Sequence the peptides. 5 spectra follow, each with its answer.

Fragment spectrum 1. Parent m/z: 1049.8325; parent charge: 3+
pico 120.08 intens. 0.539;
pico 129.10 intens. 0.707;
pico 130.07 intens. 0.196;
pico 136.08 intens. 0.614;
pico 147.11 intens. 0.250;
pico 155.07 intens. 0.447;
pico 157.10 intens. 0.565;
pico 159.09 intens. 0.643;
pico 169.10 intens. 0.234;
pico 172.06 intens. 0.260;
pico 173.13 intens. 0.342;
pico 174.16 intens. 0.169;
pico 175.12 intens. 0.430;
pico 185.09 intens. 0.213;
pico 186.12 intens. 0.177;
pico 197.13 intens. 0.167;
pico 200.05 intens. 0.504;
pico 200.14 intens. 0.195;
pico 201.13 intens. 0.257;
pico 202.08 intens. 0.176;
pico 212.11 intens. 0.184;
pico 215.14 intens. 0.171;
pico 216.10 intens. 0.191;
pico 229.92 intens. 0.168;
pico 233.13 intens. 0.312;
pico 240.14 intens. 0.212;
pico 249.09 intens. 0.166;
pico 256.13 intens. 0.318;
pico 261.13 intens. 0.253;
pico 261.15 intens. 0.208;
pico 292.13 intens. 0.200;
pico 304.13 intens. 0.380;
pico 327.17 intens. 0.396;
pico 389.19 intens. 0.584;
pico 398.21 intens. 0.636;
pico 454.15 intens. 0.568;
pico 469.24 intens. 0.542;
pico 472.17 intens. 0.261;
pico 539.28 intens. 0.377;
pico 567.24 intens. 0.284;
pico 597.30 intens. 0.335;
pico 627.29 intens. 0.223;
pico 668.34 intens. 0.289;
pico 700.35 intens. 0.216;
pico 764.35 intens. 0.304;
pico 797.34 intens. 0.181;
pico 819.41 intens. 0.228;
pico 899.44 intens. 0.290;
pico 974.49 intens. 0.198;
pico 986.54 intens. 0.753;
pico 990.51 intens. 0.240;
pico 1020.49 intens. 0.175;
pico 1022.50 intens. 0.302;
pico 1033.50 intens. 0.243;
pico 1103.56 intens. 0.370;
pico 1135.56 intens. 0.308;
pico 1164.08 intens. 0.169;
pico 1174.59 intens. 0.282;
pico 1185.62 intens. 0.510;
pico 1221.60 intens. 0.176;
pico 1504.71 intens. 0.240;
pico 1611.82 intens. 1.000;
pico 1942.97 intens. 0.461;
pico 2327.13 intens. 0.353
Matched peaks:
y1 147.11
y5 627.29
y6 764.35
y8 974.49
y18++ 1033.50
y20++ 1135.56
b2 157.10
b3 304.13
y6-CH4SO 700.35
y20-CH4SO++ 1103.56
b3-CH4SO 240.14
a2 129.10
immonium F 120.08
Possible identities: {"GVM(+15.99)TTGSDIGFSVIQAHDVQNPLHFGEM(+15.99)K": 0.90}

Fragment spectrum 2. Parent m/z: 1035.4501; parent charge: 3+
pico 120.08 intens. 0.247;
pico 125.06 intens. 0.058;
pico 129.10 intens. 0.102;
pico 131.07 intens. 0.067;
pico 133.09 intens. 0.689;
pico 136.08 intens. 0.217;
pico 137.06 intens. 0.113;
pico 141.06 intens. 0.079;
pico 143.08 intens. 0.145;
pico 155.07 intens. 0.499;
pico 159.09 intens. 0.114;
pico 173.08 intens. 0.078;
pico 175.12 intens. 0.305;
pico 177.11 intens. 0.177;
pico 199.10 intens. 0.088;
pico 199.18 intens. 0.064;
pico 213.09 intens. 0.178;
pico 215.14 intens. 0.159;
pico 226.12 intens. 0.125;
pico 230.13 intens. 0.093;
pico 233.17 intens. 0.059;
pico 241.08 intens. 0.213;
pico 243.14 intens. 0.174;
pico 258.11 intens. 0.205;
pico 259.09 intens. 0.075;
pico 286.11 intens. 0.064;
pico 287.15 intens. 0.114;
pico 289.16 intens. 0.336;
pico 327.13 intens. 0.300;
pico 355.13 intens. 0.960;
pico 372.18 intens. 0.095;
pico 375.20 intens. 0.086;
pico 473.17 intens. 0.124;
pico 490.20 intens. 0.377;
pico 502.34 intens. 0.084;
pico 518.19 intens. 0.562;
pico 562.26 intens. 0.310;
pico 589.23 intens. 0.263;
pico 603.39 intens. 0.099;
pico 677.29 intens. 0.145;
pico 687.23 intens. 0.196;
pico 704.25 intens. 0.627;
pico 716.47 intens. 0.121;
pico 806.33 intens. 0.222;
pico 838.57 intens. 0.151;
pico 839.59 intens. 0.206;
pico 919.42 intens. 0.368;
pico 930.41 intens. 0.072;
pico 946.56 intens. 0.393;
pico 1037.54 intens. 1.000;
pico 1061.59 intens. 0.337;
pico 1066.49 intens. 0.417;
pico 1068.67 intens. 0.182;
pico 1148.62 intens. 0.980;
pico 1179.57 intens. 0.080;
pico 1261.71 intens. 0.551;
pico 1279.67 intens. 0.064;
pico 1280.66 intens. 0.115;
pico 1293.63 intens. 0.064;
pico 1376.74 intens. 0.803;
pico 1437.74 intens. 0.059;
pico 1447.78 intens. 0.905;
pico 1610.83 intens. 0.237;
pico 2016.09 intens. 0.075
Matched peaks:
y1 175.12
y2 289.16
y5 562.26
y6 677.29
y7 806.33
y8 919.42
y9 1066.49
y10 1179.57
b2 243.14
b3 372.18
b9 930.41
a2 215.14
immonium F 120.08
immonium Y 136.08
Possible identities: {"LEEEPSASSPQYAC(+57.02)DFNLFLEDSADNR": 0.90}

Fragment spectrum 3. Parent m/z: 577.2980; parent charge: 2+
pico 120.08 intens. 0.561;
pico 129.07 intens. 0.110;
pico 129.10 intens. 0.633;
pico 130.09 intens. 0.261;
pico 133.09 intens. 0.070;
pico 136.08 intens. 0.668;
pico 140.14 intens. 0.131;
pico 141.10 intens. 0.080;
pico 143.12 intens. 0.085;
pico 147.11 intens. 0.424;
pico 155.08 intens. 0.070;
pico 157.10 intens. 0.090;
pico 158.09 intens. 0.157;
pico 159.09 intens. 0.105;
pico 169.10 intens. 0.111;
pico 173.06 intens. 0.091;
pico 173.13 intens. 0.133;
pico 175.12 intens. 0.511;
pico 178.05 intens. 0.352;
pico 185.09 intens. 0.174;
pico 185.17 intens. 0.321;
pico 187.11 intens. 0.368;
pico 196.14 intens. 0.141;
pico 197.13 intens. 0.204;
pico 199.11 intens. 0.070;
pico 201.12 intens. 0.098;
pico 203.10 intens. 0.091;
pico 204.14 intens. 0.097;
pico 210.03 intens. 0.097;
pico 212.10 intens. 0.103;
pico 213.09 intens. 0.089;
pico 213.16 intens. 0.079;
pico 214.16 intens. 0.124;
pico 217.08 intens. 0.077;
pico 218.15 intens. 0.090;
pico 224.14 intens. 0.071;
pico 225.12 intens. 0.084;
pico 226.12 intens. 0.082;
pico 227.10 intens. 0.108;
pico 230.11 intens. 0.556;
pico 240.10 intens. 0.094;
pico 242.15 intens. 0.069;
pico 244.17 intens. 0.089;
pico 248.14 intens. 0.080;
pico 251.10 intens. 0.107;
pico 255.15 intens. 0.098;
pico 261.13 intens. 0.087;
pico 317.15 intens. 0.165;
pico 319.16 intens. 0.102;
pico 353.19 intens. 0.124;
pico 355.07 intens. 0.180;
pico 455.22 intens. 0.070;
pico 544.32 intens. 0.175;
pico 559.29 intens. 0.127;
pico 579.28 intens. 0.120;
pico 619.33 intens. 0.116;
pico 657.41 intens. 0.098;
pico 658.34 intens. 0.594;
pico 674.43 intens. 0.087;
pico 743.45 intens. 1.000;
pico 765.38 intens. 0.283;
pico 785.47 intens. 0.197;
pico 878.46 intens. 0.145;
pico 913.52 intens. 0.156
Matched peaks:
y1 175.12
y5 579.28
y7 765.38
y8 878.46
y1-NH3 158.09
a2 248.14
immonium F 120.08
Possible identities: {"QFISVSESTR": 0.90}

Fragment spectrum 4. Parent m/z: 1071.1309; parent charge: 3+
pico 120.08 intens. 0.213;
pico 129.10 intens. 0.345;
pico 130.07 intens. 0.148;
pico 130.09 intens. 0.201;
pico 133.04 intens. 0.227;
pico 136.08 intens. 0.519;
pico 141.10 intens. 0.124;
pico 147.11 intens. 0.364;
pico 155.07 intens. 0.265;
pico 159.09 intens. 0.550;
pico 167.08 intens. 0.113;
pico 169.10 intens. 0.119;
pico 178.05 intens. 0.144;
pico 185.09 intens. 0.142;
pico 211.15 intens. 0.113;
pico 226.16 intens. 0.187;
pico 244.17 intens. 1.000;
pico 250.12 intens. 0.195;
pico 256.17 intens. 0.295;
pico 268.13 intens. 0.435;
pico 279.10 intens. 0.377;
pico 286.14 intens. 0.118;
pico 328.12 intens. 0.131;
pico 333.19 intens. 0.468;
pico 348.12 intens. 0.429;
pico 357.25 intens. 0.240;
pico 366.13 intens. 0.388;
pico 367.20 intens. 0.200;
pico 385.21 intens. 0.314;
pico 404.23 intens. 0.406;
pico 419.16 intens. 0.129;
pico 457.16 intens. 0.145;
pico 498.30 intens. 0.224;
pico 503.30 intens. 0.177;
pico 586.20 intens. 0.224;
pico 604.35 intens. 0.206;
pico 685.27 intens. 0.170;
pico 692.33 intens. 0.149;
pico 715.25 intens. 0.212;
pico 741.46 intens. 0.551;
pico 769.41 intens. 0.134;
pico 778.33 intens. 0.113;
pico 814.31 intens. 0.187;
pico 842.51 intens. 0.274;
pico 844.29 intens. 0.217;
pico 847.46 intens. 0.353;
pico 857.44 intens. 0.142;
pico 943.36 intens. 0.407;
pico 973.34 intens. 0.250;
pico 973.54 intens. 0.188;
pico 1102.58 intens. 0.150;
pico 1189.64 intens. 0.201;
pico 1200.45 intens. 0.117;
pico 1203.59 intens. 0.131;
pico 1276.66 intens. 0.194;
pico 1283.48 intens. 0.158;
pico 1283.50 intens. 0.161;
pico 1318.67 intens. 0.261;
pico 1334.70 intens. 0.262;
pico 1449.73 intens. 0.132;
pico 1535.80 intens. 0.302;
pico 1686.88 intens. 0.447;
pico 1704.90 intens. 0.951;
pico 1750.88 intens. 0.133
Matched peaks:
y1 147.11
y2 244.17
y3 357.25
y7 741.46
y8 842.51
y9 973.54
y10 1102.58
y12 1318.67
y16 1750.88
b6 685.27
b7 814.31
b8 943.36
b10 1200.45
y1-H2O 129.10
y1-NH3 130.09
y2-H2O 226.16
b11-H2O 1283.48
int. PST-H2O 268.13
int. PST 286.14
int. PDD 328.12
int. PTSV 385.21
int. PDDE 457.16
int. PTSVI 498.30
int. PDDEE 586.20
int. PDDEEE 715.25
immonium F 120.08
immonium C(cam) 133.04
Possible identities: {"VPDDEEEEEQTC(+57.02)PSTFSEEMTPTSVIPK": 0.90}

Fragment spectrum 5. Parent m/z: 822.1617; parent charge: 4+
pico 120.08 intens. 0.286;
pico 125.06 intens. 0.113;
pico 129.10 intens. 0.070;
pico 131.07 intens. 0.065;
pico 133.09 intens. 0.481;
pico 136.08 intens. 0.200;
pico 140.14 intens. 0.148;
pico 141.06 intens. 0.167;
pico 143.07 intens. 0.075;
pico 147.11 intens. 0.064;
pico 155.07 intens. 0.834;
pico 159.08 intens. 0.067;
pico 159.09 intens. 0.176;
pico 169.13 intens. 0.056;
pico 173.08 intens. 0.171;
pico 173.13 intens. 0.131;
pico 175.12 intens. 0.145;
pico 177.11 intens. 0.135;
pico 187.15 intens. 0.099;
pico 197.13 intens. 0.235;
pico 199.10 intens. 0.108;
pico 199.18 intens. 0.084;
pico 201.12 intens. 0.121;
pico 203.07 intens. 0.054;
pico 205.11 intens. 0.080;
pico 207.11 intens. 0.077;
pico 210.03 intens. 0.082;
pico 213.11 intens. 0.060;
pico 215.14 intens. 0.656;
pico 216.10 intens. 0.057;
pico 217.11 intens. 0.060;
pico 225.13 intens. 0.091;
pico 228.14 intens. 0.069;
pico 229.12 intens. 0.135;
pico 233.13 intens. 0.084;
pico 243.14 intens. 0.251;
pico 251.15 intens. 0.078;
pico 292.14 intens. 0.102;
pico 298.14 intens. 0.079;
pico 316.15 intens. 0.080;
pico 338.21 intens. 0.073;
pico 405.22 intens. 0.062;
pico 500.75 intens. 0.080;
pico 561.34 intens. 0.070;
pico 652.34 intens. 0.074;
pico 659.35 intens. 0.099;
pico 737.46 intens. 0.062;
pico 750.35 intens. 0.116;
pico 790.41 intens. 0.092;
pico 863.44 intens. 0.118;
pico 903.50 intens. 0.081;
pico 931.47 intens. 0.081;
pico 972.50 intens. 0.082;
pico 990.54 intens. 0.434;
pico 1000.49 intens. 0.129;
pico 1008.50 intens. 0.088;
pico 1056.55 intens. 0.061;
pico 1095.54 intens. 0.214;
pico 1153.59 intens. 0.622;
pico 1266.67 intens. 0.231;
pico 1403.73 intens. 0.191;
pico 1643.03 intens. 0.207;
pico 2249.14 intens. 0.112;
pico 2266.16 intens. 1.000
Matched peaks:
y1 175.12
y5 561.34
y7 790.41
y8 903.50
y9 990.54
y10 1153.59
y11 1266.67
y12 1403.73
y16++ 931.47
y18++ 1056.55
y20 2266.16
b2 243.14
y6-NH3 659.35
y9-H2O 972.50
y20-NH3 2249.14
b2-H2O 225.13
b3-H2O 338.21
a2 215.14
int. VP-CO 169.13
int. TV-CO 173.13
int. VP 197.13
int. TV 201.12
int. DS 203.07
int. LN 228.14
int. LD 229.12
int. HL 251.15
int. PGH 292.14
int. LDS-H2O 298.14
int. LDS 316.15
immonium F 120.08
immonium Y 136.08
Possible identities: {"ELLDSFDTVPGHLTEDLHLYSLNDLTATR": 0.90}

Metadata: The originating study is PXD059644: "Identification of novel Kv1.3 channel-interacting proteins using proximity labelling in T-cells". Sampled organism(s): Homo sapiens. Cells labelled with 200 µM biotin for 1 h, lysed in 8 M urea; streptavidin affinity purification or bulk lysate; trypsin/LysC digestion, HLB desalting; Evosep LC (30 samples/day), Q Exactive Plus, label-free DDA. The enzyme used for digestion was trypsin. Where isotope peaks gave a fragment's charge, it was converted to its singly charged m/z.